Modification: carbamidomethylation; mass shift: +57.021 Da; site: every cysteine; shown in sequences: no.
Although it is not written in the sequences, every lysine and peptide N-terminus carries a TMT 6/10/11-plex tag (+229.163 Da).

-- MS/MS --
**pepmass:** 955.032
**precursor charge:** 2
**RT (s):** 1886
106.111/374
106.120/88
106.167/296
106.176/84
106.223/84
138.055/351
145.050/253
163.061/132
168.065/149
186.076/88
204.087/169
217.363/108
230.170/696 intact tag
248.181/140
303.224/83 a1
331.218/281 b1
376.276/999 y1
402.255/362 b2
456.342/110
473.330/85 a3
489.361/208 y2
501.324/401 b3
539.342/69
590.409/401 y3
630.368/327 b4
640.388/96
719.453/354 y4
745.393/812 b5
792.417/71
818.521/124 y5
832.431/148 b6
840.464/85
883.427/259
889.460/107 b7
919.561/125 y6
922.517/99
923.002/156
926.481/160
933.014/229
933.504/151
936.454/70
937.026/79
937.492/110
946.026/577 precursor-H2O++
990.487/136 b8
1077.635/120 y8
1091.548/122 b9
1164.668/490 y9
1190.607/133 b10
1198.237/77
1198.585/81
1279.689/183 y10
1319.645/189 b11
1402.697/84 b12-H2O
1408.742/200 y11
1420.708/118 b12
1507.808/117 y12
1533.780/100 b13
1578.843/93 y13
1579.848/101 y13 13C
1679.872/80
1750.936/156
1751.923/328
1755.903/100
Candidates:
1. TAVEDSGTTVETIK | confident
Mods: only the fixed ones
Molecular formula: C76[13C]8H143N17[15N]2O30
Intensity explained: 63%
Observed mass: 1908.049 Da

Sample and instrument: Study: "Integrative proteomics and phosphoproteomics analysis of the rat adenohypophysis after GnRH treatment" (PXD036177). The sample was obtained from Rattus norvegicus. Experimental condition: material: adenohypophysis; multiplexed conditions: negative control and GnRH (gonadorelin) treated. Peptides were produced with trypsin as the protease. MS2 spectra: HCD, acquired on Q Exactive HF.